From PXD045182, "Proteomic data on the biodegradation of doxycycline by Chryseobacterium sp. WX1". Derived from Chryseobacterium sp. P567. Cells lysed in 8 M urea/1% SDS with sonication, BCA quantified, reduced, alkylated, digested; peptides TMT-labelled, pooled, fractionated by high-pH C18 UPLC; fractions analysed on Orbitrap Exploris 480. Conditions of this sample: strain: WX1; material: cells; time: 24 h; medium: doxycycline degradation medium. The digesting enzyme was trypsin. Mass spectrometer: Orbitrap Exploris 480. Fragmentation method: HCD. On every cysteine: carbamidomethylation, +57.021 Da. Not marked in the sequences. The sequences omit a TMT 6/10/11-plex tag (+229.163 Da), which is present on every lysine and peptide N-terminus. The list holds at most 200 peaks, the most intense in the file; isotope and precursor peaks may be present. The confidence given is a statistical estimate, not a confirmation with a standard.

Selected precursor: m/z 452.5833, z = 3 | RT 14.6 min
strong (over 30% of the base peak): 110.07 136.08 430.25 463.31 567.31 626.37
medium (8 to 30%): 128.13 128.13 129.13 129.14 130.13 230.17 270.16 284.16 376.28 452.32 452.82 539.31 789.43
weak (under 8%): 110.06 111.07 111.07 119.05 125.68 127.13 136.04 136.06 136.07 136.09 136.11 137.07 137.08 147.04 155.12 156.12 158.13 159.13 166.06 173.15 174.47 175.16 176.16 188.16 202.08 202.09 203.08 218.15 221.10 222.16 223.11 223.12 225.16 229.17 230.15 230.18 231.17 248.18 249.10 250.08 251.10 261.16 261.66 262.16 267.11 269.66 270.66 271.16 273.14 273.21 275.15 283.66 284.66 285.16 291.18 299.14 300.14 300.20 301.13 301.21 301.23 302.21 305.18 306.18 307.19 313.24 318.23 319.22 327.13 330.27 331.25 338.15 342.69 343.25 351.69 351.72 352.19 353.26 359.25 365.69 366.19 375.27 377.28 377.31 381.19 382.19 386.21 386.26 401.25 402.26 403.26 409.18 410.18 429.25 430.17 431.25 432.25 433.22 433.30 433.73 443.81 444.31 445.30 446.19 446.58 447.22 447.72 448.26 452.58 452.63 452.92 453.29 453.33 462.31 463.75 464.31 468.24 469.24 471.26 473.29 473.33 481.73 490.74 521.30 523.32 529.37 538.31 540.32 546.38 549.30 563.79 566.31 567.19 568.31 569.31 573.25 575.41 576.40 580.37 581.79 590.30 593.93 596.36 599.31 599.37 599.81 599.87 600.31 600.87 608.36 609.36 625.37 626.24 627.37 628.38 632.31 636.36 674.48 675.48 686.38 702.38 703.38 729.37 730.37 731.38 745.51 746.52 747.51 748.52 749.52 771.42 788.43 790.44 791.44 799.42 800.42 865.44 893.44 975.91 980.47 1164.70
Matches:
  AEHYYSK	very high, 99%
Modified residues: only the fixed ones; Molecular formula: C57[13C]8H96N12[15N]2O17; Theoretical neutral mass: 1354.7287 Da; Error: -0.5 ppm; Share of listed intensity explained: 84%; Bonds covered: 6 of 6; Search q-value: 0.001; Order not shown by the fragments: none
Ions assigned: imm(Y) at 136.08, b2 at 430.25, b3 at 567.31, y2 at 463.31, imm(H) at 110.07, y3 at 626.37, tag reporter at 130.13, tag reporter at 129.13, tag reporter at 129.14, b3^2 at 284.16, a3 at 539.31, whole tag at 230.17, y1 at 376.28, y4 at 789.43, tag reporter at 128.13, tag reporter at 128.13, a2 at 402.26, b3 iso1 at 568.31, y3 iso1 at 627.37, b1 at 301.21, tag reporter at 127.13, int YY-28 at 299.14, b2 iso1 at 431.25, y2 iso1 at 464.31, b4 at 730.37, b3^2 iso1 at 284.66, b4^2 at 365.69, a3 iso1 at 540.32, y4 iso1 at 790.44, y3-18 at 608.36, a1 at 273.21, a4 at 702.38, imm(H) iso1 at 111.07, y1 iso1 at 377.28, y2-18 at 445.30, precursor^3 at 452.58, b3-18 at 549.30, b4^2 iso1 at 366.19, b4 iso1 at 731.38, int HY-28 at 273.14, a2 iso1 at 403.26, int EH at 267.11, b3-18^2 at 275.15, b5 at 893.44, b3 iso2 at 569.31, int EHY at 430.17, int EH-18 at 249.10, int YY-28 iso1 at 300.14, int YY at 327.13, y3 iso2 at 628.38, int YS-28 at 223.11, y5^2 at 463.75, precursor^3 iso1 at 452.92, whole tag iso1 at 231.17, b1 iso1 at 302.21, int HY at 301.13, int YS at 251.10, b6-18^2 at 481.73, a4 iso1 at 703.38, precursor-18^3 at 446.58, b5^2 at 447.22, y4-18 at 771.42, y1-17 at 359.25, b2 iso2 at 432.25, b6^2 at 490.74, b6 at 980.47, a5 at 865.44, y3-18 iso1 at 609.36, y4 iso2 at 791.44, b5^2 iso1 at 447.72, b3^2 iso2 at 285.16, y4-18^2 at 386.21